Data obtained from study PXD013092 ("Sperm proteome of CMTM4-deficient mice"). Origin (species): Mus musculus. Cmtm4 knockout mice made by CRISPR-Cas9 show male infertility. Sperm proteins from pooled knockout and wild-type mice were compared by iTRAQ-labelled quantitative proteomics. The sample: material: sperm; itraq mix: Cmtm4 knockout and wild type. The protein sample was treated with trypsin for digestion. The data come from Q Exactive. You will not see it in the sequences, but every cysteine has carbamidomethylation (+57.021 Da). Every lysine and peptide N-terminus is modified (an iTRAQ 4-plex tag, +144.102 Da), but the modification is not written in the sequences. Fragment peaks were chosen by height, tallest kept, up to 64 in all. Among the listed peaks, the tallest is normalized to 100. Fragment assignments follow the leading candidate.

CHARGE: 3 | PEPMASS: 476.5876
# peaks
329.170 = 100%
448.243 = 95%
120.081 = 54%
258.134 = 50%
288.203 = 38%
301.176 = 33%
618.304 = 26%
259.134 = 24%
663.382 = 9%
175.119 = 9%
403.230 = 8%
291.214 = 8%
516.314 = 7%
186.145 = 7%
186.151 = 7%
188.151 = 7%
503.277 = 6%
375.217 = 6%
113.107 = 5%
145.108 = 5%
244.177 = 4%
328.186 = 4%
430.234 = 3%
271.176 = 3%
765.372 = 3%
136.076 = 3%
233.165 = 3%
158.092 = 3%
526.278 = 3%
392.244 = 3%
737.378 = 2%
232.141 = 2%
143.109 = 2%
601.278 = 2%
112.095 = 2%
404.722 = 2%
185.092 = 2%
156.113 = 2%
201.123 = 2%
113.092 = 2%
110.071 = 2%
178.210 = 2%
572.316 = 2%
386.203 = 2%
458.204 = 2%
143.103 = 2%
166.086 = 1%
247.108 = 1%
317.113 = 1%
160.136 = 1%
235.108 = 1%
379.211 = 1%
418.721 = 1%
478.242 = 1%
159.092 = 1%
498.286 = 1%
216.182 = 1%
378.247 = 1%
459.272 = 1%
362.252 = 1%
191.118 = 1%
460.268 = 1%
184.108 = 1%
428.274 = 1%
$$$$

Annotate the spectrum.
Imm-F = 120.081; tag ion = 145.108; y1-NH3 = 158.092; y1 = 175.119; a1 = 216.182; b1 = 244.177; y2-NH3 = 271.176; y2 = 288.203; b2 = 375.217; y3-NH3 = 386.203; y3 = 403.230; b3 = 503.277; y4 = 516.314; b4-NH3 = 601.278; b4 = 618.304; y5 = 663.382; a5 = 737.378; b5 = 765.372

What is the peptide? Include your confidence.
VMQDFFIDLR - near certain

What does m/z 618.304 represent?
m/z 618.304: b4, the first 4 residues (VMQD), charge 1+.